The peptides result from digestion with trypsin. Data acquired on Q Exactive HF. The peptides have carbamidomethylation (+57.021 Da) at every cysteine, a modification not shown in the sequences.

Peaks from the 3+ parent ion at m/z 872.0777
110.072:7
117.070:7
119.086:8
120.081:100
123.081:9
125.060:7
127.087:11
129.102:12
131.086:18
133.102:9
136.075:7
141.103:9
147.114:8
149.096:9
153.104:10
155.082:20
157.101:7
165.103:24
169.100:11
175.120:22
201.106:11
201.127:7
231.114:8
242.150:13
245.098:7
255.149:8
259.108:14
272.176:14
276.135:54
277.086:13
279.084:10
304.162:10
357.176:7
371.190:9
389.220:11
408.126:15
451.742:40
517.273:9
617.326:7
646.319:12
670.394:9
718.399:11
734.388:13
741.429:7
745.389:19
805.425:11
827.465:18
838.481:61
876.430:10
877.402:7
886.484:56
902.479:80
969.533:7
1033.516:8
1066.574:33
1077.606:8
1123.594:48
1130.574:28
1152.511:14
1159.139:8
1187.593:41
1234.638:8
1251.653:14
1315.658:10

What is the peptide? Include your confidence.
FQLQEVMM(+15.99)EFQGPMPAGM(+15.99)LIER
Estimated probability: 90%
Next best: FQLQEVM(+15.99)MEFQGPMPAGM(+15.99)LIER - 5%
Positional isomers that this scan does not fully resolve.

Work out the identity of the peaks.
120.08 -> imm. F, 127.09 -> int(GP-CO), 155.08 -> int(GP), 175.12 -> y1, 231.11 -> int(VM), 242.15 -> int(QL), 259.11 -> b2-NH3, 276.14 -> b2, 277.09 -> int(M(+15.99)E), 279.08 -> int(MM(+15.99)), 304.16 -> y2, 357.18 -> int(QEV), 371.19 -> int(LQE), 389.22 -> b3, 408.13 -> int(MM(+15.99)E), 451.74 -> y8²⁺, 517.27 -> b4, 646.32 -> b5, 670.39 -> y6-CH4SO, 734.39 -> y6, 741.43 -> y7-CH4SO, 745.39 -> b6, 805.43 -> y7, 838.48 -> y8-CH4SO, 876.43 -> b7, 902.48 -> y8, 1033.52 -> y9, 1066.57 -> y10-CH4SO, 1123.59 -> y11-CH4SO, 1130.57 -> y10, 1152.51 -> b9, 1187.59 -> y11, 1251.65 -> y12-CH4SO, 1315.66 -> y12

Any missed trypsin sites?
None.

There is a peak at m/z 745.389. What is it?
That peak, m/z 745.389, is b6: the first 6 residues (FQLQEV), charge 1+.